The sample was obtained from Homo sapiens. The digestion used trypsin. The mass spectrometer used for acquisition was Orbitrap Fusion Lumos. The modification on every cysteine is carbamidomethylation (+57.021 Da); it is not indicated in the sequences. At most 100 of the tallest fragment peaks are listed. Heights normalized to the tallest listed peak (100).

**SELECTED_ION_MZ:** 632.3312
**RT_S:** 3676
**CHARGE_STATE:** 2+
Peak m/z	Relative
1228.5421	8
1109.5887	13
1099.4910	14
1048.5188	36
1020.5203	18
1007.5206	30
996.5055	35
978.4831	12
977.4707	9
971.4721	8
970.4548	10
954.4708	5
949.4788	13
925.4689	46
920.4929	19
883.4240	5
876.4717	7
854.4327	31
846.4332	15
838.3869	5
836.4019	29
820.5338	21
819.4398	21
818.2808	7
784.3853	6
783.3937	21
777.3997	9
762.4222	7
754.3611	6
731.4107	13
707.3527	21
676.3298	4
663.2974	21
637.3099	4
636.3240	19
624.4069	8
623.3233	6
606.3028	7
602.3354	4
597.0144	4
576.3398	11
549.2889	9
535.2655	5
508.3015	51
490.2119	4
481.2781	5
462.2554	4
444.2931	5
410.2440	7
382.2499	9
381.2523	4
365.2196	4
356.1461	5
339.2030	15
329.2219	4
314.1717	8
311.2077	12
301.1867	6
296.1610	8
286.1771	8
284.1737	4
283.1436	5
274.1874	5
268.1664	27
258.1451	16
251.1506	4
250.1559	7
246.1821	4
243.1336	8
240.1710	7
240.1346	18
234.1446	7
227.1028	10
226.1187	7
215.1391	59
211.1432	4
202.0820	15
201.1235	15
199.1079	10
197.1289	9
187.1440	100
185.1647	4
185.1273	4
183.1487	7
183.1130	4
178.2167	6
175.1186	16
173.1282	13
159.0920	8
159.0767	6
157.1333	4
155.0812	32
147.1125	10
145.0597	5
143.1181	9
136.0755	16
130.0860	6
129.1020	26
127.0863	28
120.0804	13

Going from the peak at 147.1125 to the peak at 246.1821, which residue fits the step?
The match is valine (V): gap 99.0696, residue mass 99.0684.

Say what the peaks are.
immonium F	120.08
a2	127.09
y1-18	129.10
y1-17	130.09
y1	147.11
b2	155.08
a3	240.17
y2	246.18
b3-18	250.16
b3	268.17
a4	311.21
b4	339.20
b5	410.24
y4	462.26
b6	481.28
y5	549.29
prec-18(2+)	623.32
y6	636.32
y7	783.39
y8-18	836.40
y8	854.43
y9	925.47
y10-18	978.48
y10	996.51
y11	1109.59

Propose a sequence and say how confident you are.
{"GPLAAAFSSSEVK": "99%"}

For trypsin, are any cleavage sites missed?
The peptide contains none.

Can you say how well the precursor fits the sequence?
The theoretical value, m/z 632.3326, yields a relative error of -2.2 ppm.

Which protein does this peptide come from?
Centromere/kinetochore protein zw10 homolog (ZW10, O43264), residues 746 to 758.

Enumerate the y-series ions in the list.
y1, y2, y4, y5, y6, y7, y8, y9, y10 and y11.